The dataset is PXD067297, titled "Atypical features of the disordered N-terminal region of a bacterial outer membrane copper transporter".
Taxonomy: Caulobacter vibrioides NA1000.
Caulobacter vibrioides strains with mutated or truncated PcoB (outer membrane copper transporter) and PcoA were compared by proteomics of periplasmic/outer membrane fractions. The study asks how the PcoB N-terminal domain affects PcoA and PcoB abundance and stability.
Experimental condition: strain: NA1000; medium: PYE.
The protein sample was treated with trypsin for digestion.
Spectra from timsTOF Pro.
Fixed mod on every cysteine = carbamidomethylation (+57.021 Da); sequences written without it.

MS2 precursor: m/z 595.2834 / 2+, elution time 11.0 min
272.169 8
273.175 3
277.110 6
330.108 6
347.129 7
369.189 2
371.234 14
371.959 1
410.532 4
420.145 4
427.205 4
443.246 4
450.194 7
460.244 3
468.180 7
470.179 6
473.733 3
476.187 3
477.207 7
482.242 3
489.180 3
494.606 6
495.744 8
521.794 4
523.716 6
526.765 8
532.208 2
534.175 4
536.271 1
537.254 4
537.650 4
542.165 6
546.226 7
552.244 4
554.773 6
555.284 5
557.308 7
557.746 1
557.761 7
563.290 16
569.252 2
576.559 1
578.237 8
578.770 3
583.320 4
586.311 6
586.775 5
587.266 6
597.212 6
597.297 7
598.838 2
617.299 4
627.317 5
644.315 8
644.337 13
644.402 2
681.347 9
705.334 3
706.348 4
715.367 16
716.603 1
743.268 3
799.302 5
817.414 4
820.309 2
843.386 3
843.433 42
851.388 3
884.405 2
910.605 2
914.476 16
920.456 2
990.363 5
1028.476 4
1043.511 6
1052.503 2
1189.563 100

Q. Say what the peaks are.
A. 272.17 y2+ +PR | 371.23 y3+ +V | 557.31 y5+ +GE | 644.34 y6+ +S | 715.37 y7+ +A | 843.43 y8+ +Q | 914.48 y9+ +A | 546.23 b5+ | 627.32 y6-NH3+ | 330.11 b3-NH3+ | 586.78 precursor-NH3++ | 1189.56 precursor+

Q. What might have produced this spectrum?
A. M[+15.9949]QAQASGEVPR [0.99]

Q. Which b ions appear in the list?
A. b5.